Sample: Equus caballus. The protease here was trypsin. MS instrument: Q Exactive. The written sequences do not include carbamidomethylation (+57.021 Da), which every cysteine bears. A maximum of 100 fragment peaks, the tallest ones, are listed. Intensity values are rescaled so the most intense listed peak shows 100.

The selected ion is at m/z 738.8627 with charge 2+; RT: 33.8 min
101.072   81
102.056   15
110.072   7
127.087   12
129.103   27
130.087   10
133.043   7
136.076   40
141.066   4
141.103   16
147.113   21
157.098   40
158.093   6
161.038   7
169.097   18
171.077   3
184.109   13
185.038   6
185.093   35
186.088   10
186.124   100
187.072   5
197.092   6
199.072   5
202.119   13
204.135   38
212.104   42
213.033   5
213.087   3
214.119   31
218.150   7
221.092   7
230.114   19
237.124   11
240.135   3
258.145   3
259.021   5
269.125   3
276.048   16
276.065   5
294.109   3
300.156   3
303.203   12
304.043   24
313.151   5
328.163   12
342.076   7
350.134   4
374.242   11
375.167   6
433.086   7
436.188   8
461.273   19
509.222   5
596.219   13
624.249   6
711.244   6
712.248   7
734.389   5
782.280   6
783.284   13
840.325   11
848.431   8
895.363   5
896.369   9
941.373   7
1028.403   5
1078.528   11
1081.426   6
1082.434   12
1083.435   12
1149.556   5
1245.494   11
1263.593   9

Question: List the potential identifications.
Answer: NVNATENCISAVGK (confidence 99%)

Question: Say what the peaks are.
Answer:
a2: 186.124
y2: 204.135
b2: 214.119
y1-H2O: 129.103
y1: 147.113
y5: 461.273
imm. E: 102.056
b3: 328.163
y3: 303.203
y4: 374.242
y10: 1078.528
y1-NH3: 130.087
y12: 1263.593
y8: 848.431
imm. C(cam): 133.043
b2-NH3: 197.092
y11: 1149.556
y7: 734.389
SAV internal: 258.145
SAV-H2O internal: 240.135

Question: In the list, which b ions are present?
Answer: b2 and b3.